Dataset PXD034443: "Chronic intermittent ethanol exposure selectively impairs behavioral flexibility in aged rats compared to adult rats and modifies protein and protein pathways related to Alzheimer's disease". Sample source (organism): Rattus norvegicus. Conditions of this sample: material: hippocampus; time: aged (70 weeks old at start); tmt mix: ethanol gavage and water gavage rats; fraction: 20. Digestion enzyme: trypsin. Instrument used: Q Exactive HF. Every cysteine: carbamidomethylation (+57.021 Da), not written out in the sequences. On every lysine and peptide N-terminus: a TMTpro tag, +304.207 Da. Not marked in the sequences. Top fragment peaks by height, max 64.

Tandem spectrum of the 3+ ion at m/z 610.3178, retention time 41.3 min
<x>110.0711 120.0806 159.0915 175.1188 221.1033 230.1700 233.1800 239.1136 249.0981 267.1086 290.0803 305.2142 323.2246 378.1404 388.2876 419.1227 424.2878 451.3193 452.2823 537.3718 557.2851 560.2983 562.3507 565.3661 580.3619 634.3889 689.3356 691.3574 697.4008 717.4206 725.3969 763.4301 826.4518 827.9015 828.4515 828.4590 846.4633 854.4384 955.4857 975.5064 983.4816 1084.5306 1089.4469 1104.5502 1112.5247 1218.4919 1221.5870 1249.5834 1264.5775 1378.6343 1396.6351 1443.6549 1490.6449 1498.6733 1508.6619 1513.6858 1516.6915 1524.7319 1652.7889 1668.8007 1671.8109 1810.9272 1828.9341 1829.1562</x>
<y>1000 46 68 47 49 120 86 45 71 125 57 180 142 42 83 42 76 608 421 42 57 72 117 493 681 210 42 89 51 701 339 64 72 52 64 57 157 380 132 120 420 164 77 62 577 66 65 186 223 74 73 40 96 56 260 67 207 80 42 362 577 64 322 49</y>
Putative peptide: FICEQ[Deamidated]EHEK (high, 99%)
Elemental formula: C68[13C]14H127N15[15N]4O25S | Calculated mass: 1827.9322 Da | Bonds covered: 8 of 8 | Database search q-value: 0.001 | Species: Rattus norvegicus
Labelled peaks: 110.0711 [H immonium], 120.0806 [F immonium], 239.1136 [EH-CO internal], 249.0981 [EH-H2O internal], 267.1086 [EH internal], 290.0803 [CE internal], 305.2142 [tag ion], 419.1227 [CEQ[Deamidated] internal], 424.2878 [a1], 451.3193 [y1], 452.2823 [b1], 537.3718 [a2], 562.3507 [y2-H2O], 565.3661 [b2], 580.3619 [y2], 689.3356 [y8 2+], 697.4008 [a3], 717.4206 [y3], 725.3969 [b3], 828.4515 [y4-H2O], 846.4633 [y4], 854.4384 [b4], 955.4857 [a5], 975.5064 [y5], 983.4816 [b5], 1084.5306 [a6], 1104.5502 [y6], 1112.5247 [b6], 1221.5870 [a7], 1249.5834 [b7], 1264.5775 [y7], 1378.6343 [b8], 1828.9341 [p]